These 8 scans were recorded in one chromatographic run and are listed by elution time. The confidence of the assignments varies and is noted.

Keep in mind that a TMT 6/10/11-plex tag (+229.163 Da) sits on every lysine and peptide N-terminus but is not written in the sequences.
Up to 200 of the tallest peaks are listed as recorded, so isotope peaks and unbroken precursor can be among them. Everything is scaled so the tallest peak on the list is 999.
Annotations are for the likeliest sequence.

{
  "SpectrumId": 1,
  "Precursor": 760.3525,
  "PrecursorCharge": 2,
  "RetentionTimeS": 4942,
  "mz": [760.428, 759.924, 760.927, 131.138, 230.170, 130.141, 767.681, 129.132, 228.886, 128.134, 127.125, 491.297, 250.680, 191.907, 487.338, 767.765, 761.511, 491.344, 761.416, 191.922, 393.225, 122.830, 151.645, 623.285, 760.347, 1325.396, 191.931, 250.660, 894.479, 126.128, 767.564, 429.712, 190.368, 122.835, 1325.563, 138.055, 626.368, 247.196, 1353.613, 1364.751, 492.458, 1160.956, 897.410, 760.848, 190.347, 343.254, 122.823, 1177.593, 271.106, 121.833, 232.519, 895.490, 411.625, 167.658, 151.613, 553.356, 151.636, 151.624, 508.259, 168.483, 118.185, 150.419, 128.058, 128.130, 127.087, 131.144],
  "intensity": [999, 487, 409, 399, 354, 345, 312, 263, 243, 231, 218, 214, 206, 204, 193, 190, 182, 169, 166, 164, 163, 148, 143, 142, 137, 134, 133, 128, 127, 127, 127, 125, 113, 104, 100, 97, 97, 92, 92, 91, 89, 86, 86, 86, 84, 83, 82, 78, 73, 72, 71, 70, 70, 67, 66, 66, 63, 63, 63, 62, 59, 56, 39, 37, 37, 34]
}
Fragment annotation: 126.128 = reporter | 127.125 = reporter | 128.130 = reporter | 128.134 = reporter | 129.132 = reporter | 130.141 = reporter | 131.138 = reporter | 131.144 = reporter | 230.170 = intact tag | 393.225 = y3 | 508.259 = b2 | 623.285 = b3 | 760.347 = p(2+) | 760.848 = p(2+) M+1 | 897.410 = y7
Assignment: YDDYPEDAFR
Certainty: good, 90%
Lower-ranked matches: -
Modified residues: only the fixed ones
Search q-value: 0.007

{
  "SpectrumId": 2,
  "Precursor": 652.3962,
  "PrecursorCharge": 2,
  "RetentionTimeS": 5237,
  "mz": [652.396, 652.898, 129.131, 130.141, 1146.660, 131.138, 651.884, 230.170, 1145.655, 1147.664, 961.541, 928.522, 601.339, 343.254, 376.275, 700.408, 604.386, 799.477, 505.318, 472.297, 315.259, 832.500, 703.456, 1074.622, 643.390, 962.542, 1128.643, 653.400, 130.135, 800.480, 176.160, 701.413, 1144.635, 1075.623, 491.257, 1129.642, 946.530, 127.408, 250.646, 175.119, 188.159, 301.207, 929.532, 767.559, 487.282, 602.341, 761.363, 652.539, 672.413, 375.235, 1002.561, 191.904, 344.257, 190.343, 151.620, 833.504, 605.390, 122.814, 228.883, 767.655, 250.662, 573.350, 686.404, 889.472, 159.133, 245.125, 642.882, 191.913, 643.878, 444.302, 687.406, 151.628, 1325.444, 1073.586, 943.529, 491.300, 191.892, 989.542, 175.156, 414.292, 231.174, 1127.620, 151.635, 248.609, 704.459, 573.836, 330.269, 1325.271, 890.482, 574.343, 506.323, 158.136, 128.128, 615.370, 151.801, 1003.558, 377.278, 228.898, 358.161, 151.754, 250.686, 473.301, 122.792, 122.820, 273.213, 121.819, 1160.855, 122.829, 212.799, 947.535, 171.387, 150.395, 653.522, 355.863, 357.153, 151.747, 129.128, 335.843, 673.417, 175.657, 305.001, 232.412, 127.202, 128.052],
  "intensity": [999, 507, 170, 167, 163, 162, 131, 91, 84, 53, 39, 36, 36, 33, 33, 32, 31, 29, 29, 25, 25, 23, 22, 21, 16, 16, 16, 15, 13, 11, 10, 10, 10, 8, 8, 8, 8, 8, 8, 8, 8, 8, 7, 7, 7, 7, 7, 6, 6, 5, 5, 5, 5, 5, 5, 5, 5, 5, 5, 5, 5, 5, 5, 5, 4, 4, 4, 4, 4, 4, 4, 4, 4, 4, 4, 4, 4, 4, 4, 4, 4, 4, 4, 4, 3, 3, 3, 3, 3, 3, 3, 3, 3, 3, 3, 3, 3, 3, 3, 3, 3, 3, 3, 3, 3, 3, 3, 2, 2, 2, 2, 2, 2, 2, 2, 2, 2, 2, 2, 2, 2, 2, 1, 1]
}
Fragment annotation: 128.128 = reporter | 129.128 = reporter | 129.131 = reporter | 130.135 = reporter | 130.141 = reporter | 131.138 = reporter | 230.170 = intact tag | 231.174 = intact tag M+1 | 315.259 = a1 | 343.254 = b1 | 344.257 = b1 M+1 | 358.161 = int(EEV) | 376.275 = y1 | 377.278 = y1 M+1 | 444.302 = a2 | 472.297 = b2 | 473.301 = b2 M+1 | 505.318 = y2 | 506.323 = y2 M+1 | 573.350 = a3 | 601.339 = b3 | 602.341 = b3 M+1 | 604.386 = y3 | 605.390 = y3 M+1 | 643.390 = p-H2O(2+) | 643.878 = p-NH3(2+) | 652.396 = p(2+) | 652.898 = p(2+) M+1 | 653.400 = p(2+) M+2 | 672.413 = a4 | 673.417 = a4 M+1 | 700.408 = b4 | 701.413 = b4 M+1 | 703.456 = y4 | 704.459 = y4 M+1 | 799.477 = b5 | 800.480 = b5 M+1 | 832.500 = y5 | 833.504 = y5 M+1 | 928.522 = b6 | 929.532 = b6 M+1 | 943.529 = y6-H2O | 961.541 = y6 | 962.542 = y6 M+1
Assignment: IEEVVEK
Certainty: firm, 99%
Lower-ranked matches: -
Modified residues: only the fixed ones
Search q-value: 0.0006
Probably co-isolated: AINSALELSR, 2+, precursor 651.88. Ions: 175.119 = y1 | 375.235 = y3 | 414.292 = b2 | 615.370 = b4 | 686.404 = b5 | 889.472 = y8 | 1002.561 = y9 | 1128.643 = b9

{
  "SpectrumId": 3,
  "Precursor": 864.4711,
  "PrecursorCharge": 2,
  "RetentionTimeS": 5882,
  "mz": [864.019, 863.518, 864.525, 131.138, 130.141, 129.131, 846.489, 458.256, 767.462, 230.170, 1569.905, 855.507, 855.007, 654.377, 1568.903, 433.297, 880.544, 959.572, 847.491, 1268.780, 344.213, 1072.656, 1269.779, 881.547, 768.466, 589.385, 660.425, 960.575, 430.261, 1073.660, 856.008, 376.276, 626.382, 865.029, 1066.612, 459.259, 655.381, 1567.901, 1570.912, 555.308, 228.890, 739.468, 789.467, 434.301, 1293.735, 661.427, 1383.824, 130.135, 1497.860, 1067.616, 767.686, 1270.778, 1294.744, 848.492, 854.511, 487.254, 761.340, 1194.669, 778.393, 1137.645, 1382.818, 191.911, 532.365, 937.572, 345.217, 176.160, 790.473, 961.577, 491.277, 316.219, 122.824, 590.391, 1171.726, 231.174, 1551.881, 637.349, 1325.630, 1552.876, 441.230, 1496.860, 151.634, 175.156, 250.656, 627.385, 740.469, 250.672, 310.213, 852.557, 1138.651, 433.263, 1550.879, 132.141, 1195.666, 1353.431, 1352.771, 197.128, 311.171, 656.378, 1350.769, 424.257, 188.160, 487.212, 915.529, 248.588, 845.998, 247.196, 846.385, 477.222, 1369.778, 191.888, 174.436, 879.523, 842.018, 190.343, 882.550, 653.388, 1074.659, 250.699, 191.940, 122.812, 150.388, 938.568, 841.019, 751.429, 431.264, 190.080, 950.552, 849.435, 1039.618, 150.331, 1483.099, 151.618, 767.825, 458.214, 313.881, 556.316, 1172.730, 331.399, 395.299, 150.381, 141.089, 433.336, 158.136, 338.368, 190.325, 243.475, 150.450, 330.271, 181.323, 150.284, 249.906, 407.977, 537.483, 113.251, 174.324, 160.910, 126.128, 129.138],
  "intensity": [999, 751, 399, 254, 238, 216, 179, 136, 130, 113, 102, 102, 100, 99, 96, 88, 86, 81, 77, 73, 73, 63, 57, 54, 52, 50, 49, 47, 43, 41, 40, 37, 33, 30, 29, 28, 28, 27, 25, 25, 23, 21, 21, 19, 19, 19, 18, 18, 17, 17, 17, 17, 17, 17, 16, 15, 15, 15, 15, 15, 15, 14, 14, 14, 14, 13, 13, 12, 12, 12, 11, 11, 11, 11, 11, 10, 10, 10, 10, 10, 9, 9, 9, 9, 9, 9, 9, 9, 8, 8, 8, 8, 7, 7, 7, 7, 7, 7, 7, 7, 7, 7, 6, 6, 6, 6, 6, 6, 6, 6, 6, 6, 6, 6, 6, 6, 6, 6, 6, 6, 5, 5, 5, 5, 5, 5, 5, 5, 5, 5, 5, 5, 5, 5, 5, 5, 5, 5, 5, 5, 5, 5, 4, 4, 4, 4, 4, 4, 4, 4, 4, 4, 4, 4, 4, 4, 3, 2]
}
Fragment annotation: 126.128 = reporter | 129.131 = reporter | 129.138 = reporter | 130.135 = reporter | 130.141 = reporter | 131.138 = reporter | 132.141 = reporter M+1 | 230.170 = intact tag | 231.174 = intact tag M+1 | 376.276 = y1 | 778.393 = b6 | 849.435 = b7 | 879.523 = y6 | 950.552 = y7
Assignment: GSFAADAPTASFK
Certainty: good, 85%
Lower-ranked matches: -
Modified residues: only the fixed ones
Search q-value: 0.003

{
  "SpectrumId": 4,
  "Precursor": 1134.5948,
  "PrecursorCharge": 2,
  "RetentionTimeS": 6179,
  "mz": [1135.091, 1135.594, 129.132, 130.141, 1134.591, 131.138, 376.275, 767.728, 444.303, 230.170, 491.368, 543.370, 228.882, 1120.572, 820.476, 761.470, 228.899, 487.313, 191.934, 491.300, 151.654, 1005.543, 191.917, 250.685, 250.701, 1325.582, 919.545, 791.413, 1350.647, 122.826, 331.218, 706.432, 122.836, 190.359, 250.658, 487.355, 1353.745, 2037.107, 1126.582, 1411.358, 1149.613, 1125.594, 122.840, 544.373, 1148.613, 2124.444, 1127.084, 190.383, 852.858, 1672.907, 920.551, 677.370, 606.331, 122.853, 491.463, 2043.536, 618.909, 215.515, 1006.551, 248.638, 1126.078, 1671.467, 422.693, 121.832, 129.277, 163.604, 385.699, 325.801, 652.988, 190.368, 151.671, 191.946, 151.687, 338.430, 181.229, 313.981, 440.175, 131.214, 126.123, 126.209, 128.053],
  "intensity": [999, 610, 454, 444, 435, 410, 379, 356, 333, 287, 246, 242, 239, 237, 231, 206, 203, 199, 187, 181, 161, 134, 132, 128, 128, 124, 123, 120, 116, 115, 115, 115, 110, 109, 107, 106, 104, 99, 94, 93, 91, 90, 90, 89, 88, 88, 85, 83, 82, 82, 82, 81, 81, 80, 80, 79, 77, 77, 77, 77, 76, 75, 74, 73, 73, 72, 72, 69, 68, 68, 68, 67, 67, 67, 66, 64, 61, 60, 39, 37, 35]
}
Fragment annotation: 126.123 = reporter | 129.132 = reporter | 130.141 = reporter | 131.138 = reporter | 230.170 = intact tag | 331.218 = b1 | 376.275 = y1 | 444.303 = b2 | 491.300 = y2 | 543.370 = b3 | 544.373 = b3 M+1 | 606.331 = y3 | 677.370 = y4 | 706.432 = b4 | 791.413 = y5 | 820.476 = b5 | 919.545 = b6 | 920.551 = b6 M+1 | 1005.543 = y7 | 1006.551 = y7 M+1 | 1120.572 = y8 | 1125.594 = p-H2O(2+) | 1126.078 = p-NH3(2+) | 1126.582 = p-NH3(2+) M+1 | 1127.084 = p-NH3(2+) M+2 | 1134.591 = p(2+) | 1135.091 = p(2+) M+1 | 1135.594 = p(2+) M+2 | 1148.613 = b8 | 1149.613 = b8 M+1
Assignment: TIVYNVNDDTLNADDK
Certainty: firm, 99%
Lower-ranked matches: -
Modified residues: only the fixed ones
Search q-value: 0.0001

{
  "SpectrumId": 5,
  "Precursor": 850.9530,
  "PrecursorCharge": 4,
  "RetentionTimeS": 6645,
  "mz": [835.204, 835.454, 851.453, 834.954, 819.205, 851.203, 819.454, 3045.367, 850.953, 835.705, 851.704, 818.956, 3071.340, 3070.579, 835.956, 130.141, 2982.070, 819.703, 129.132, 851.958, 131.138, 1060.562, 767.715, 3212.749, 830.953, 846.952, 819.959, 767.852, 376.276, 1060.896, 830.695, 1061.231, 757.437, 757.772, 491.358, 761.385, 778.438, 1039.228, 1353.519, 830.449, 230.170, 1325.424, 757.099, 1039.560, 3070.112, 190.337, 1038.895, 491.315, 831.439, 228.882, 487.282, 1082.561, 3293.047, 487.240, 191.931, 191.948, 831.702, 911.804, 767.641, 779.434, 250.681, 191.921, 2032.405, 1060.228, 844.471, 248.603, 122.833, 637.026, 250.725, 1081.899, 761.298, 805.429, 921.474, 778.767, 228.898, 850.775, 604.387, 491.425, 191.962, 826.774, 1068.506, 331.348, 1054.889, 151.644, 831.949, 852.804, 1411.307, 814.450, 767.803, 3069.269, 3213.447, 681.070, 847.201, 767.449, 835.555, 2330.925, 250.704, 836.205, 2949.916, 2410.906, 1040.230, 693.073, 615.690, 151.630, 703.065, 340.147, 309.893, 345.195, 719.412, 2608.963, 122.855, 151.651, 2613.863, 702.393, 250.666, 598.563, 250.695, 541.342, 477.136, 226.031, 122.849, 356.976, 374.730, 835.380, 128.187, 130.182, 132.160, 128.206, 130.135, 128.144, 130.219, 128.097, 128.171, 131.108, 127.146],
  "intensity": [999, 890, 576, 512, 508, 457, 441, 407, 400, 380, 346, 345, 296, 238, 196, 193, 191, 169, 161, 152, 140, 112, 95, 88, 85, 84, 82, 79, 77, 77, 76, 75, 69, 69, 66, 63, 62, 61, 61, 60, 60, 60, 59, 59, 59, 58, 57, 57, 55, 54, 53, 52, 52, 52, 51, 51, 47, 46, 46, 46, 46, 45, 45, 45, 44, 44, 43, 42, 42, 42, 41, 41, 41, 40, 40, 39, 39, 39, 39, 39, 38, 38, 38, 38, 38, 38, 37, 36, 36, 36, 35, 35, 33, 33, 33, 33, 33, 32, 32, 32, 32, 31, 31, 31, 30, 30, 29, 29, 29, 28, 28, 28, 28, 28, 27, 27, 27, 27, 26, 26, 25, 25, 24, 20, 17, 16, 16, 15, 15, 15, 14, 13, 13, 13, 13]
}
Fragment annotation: 129.132 = reporter | 130.135 = reporter | 130.141 = reporter | 131.138 = reporter | 230.170 = intact tag | 345.195 = b1 | 376.276 = y1 | 604.387 = y3 | 637.026 = b10(3+) | 702.393 = b12(3+) | 719.412 = y4 | 778.438 = b14(3+) | 778.767 = b14(3+) M+1 | 834.954 = p-CH4SO(4+) | 835.204 = p-CH4SO(4+) M+1 | 835.454 = p-CH4SO(4+) M+2 | 835.705 = p-CH4SO(4+) M+3 | 850.953 = p(4+) | 851.203 = p(4+) M+1 | 851.453 = p(4+) M+2 | 851.704 = p(4+) M+3 | 921.474 = y6 | 1068.506 = y7
Assignment: DTIKTEEEM[Oxidation]KPVLDM[Oxidation]SDDEVK
Certainty: good, 90%
Lower-ranked matches: -
Modified residues: oxidation on M9 and oxidation on M15
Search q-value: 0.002

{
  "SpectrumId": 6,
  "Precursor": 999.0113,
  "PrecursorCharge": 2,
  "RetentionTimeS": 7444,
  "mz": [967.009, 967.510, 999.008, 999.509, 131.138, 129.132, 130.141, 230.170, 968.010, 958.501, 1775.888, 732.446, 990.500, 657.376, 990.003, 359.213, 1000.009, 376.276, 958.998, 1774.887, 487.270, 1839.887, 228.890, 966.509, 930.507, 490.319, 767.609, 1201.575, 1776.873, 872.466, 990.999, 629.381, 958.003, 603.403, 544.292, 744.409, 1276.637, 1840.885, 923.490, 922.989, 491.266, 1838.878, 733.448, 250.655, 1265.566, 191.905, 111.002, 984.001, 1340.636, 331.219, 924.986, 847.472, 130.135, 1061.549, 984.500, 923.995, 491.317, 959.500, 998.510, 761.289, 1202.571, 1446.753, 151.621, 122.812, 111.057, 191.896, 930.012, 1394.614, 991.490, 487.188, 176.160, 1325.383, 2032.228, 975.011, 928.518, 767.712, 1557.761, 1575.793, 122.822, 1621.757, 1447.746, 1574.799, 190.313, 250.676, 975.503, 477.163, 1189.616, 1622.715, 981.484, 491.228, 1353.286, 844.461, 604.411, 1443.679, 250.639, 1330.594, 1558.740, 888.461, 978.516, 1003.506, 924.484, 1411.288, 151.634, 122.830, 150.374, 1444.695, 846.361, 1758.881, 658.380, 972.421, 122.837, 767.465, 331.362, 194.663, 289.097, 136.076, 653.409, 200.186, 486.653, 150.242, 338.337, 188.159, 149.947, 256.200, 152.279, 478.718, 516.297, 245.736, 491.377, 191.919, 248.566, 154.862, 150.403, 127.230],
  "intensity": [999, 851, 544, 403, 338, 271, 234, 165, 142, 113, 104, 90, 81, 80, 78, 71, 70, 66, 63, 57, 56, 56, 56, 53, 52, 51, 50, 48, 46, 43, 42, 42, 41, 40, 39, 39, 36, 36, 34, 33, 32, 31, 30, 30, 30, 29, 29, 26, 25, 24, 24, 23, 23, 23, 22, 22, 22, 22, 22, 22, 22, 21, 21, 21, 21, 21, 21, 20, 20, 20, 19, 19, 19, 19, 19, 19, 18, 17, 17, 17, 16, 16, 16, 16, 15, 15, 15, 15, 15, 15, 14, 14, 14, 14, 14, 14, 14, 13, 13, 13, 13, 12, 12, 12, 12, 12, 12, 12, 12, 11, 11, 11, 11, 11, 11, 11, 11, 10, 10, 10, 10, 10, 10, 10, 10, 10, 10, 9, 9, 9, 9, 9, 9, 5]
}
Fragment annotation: 129.132 = reporter | 130.135 = reporter | 130.141 = reporter | 131.138 = reporter | 230.170 = intact tag | 331.219 = a1 | 359.213 = b1 | 376.276 = y1 | 487.270 = b2 | 490.319 = y2 | 516.297 = a3 | 544.292 = b3 | 603.403 = y3 | 604.411 = y3 M+1 | 629.381 = a4 | 657.376 = b4 | 658.380 = b4 M+1 | 732.446 = y4 | 733.448 = y4 M+1 | 744.409 = b5 | 847.472 = y5 | 872.466 = b6 | 967.009 = p-CH4SO(2+) | 967.510 = p-CH4SO(2+) M+1 | 968.010 = p-CH4SO(2+) M+2 | 978.516 = y6 | 990.003 = p-H2O(2+) | 990.500 = p-H2O(2+) M+1 | 990.999 = p-H2O(2+) M+2 | 999.008 = p(2+) | 999.509 = p(2+) M+1 | 1000.009 = p(2+) M+2 | 1061.549 = y7-CH4SO | 1189.616 = y8-CH4SO | 1201.575 = b9-CH4SO | 1202.571 = b9-CH4SO M+1 | 1265.566 = b9 | 1276.637 = y9-CH4SO | 1340.636 = y9 | 1394.614 = b10 | 1446.753 = y11-CH4SO | 1447.746 = y11-CH4SO M+1 | 1574.799 = y12-CH4SO | 1575.793 = y12-CH4SO M+1
Assignment: EQGLSQM[Oxidation]MDELNK
Certainty: tentative, 55%
Lower-ranked matches: EQGLSQMM[Oxidation]DELNK [tentative, 45%]

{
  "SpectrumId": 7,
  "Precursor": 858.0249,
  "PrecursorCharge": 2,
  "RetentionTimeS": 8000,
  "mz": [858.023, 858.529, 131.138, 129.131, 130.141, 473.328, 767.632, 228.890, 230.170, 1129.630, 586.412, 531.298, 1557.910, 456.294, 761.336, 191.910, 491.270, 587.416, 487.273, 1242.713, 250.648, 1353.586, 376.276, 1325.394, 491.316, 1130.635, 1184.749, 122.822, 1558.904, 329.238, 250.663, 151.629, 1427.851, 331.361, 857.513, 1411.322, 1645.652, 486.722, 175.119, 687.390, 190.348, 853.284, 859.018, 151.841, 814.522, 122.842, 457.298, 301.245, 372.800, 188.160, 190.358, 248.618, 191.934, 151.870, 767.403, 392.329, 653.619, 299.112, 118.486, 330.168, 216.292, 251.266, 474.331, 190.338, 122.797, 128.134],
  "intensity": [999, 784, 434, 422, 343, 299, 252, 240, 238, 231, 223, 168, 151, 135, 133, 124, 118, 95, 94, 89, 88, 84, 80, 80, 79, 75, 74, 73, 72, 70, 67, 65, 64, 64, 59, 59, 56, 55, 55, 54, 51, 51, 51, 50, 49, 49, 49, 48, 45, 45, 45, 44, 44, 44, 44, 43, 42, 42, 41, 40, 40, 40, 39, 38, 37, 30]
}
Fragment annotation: 128.134 = reporter | 129.131 = reporter | 130.141 = reporter | 131.138 = reporter | 230.170 = intact tag | 301.245 = a1 | 329.238 = b1 | 330.168 = int(TID) | 376.276 = y1 | 473.328 = y2 | 474.331 = y2 M+1 | 531.298 = b3 | 586.412 = y3 | 587.416 = y3 M+1 | 687.390 = b5 | 814.522 = y5 | 858.023 = p(2+) | 858.529 = p(2+) M+1 | 1129.630 = b9 | 1130.635 = b9 M+1 | 1184.749 = y9 | 1242.713 = b10
Assignment: VSDGVLTIDLPK
Certainty: firm, 99%
Lower-ranked matches: -
Modified residues: only the fixed ones
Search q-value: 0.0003

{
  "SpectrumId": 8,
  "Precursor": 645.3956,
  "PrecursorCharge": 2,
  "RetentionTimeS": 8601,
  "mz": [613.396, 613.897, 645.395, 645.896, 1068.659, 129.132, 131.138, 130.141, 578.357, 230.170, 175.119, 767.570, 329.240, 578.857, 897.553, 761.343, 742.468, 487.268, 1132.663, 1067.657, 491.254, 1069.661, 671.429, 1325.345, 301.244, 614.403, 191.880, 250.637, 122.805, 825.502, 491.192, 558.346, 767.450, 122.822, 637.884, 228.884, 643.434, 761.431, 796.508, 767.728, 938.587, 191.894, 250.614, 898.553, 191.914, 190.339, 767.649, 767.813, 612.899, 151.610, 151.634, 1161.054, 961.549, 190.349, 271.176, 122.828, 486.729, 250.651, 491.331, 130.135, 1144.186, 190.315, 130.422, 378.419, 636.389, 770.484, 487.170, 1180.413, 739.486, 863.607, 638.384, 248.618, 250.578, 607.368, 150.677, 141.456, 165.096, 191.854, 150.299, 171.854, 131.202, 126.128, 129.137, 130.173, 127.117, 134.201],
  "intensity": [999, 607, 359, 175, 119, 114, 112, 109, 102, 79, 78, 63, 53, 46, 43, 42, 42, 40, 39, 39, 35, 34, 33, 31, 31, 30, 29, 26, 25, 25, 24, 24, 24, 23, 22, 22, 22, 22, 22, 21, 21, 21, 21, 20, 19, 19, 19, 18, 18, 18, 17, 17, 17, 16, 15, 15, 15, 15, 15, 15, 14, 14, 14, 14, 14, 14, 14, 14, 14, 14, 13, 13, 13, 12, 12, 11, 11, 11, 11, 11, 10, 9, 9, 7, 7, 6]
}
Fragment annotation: 126.128 = reporter | 129.132 = reporter | 129.137 = reporter | 130.135 = reporter | 130.141 = reporter | 131.138 = reporter | 175.119 = y1 | 230.170 = intact tag | 271.176 = y2-NH3 | 301.244 = a1 | 329.240 = b1 | 558.346 = b4 | 613.396 = p-CH4SO(2+) | 613.897 = p-CH4SO(2+) M+1 | 614.403 = p-CH4SO(2+) M+2 | 636.389 = p-H2O(2+) | 643.434 = a5 | 645.395 = p(2+) | 645.896 = p(2+) M+1 | 671.429 = b5 | 739.486 = y7-CH4SO | 742.468 = b6 | 796.508 = y8-CH4SO | 825.502 = b7-CH4SO | 897.553 = y9-CH4SO | 898.553 = y9-CH4SO M+1 | 938.587 = b8-CH4SO | 961.549 = y9
Assignment: VTGAIAM[Oxidation]LLR
Certainty: good, 90%
Lower-ranked matches: -
Modified residues: oxidation on M7
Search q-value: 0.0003

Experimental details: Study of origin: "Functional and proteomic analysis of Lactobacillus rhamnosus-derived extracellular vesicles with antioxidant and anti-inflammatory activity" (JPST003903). Material from Lacticaseibacillus rhamnosus was analysed. Vesicles lysed in 8 M urea, reduced with DTT, alkylated with iodoacetamide, trypsin digested, C18 desalted, TMT 6-plex labelled and pooled; nano-LC on PepMap C18 50 cm, 180 min gradient, Orbitrap Exploris 480. The sample: strain: BS-Pro-8 (KCTC 15876BP); material: bacterial vesicles (extracellular vesicles and cell-derived vesicles, pooled); method: TMT 6-plex, nano-LC C18, Orbitrap Exploris 480; tmt channels: extracellular vesicles and cell-derived vesicles. The digest was prepared with trypsin. Fragment ions were generated by HCD.